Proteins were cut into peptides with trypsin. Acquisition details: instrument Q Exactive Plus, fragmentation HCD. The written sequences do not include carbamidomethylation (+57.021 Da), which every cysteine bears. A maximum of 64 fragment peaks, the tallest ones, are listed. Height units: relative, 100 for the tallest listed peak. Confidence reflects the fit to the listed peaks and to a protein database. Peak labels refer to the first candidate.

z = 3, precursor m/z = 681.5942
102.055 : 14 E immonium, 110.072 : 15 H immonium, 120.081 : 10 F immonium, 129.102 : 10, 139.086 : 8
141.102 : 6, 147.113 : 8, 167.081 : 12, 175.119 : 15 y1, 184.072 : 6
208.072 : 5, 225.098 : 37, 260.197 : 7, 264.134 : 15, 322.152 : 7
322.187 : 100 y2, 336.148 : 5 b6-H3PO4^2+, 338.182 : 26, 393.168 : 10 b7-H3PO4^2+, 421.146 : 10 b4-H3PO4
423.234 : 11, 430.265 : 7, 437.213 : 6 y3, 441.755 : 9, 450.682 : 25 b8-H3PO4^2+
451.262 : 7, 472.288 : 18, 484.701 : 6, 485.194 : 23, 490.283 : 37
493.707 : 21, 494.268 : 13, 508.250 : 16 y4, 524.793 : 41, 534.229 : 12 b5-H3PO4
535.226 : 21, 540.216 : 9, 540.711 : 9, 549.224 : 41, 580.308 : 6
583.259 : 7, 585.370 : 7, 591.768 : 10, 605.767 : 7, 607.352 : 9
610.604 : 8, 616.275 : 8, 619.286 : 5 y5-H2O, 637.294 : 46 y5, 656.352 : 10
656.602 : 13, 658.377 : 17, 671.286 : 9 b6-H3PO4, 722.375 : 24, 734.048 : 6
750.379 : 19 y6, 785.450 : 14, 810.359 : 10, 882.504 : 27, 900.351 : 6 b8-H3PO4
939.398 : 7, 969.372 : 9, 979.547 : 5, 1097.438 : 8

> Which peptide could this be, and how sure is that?
(ac)-S(ph)GDHLHNDS(ph)QIEADFR (very strong, 99%)

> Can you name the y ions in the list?
y1, y2, y3, y4, y5 and y6.

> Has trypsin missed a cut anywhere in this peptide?
Missed sites: 0.

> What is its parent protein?
DNA topoisomerase 1 (TOP1, P11387), residues 2 to 17.

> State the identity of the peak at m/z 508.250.
m/z 508.250 is labelled y4, which refers to the last 4 residues (ADFR), charge 1+.